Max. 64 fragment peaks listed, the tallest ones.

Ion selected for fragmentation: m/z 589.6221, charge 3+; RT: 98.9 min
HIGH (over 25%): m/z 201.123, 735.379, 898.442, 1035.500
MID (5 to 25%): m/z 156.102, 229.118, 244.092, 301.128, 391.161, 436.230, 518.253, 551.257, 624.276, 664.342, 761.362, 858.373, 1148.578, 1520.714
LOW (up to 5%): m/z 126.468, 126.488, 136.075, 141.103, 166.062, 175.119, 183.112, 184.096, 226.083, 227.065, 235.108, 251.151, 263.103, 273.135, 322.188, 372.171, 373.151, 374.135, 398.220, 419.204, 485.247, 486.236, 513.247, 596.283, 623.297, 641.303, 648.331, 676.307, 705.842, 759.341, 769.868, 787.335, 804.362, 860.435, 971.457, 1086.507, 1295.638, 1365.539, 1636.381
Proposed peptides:
1) DIQDFIHYAIDNFR [0.99]
Calculated monoisotopic mass: 1765.8424 Da
Intensity explained: 84%
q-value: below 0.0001
Organism: Sordaria macrospora
Neutral mass: 1765.844 Da
Order not shown by the fragments: D1-I2
Fragment annotation: Imm-Y (136.075), y1 (175.119), a2 (201.123), b2 (229.118), int(YA) (235.108), int(QD) (244.092), int(IH) (251.151), int(DF) (263.103), int(HY-CO) (273.135), int(HY) (301.128), y2 (322.188), int(QDF) (391.161), int(FIH) (398.220), y3-NH3 (419.204), y3 (436.230), int(IHYA) (485.247), int(DFIH) (513.247), y8²⁺ (518.253), y4 (551.257), y10²⁺ (648.331), y5 (664.342), y11²⁺ (705.842), y6 (735.379), y12-NH3²⁺ (761.362), y12²⁺ (769.868), y7 (898.442), y8 (1035.500), y9 (1148.578), y10 (1295.638), y12-H2O (1520.714)

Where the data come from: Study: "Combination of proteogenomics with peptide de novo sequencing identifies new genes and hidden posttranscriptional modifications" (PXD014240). The sample was prepared from Sordaria macrospora. The sample: strain: R19027 (wild type); genotype: wild type; genome: PRJNA391581; material: mycelium; time: 7 days; medium: BMM liquid medium; method: trypsin digestion, pH 8. The digesting enzyme was trypsin.